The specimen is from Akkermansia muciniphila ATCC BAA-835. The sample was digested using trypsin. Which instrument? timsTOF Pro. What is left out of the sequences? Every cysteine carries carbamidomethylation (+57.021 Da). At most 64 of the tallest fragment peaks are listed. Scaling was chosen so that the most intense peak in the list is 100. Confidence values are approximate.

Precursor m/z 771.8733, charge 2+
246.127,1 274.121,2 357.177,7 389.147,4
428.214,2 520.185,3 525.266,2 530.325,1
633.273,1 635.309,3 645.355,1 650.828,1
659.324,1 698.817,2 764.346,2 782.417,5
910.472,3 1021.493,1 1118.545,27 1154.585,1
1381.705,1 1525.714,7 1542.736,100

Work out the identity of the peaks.
y5 530.325, y6 645.355, y7 782.417, y8 910.472, y10 1154.585, y11^2 635.309, b2 274.121, b3 389.147, b4 520.185, b5 633.273, b12^2 698.817, a2 246.127, parent 1542.736

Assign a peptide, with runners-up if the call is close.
{"CIDMIQHDAALQK": 0.99}

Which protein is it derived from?
1-deoxy-D-xylulose-5-phosphate synthase (dxs, B2UMV1), residues 400 to 412.

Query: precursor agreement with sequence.
theoretical_mz=771.8738; error=-0.6 ppm.

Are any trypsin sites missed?
No missed cleavages.

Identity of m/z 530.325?
At m/z 530.325: y5, corresponding to the last 5 residues (AALQK), charge 1+.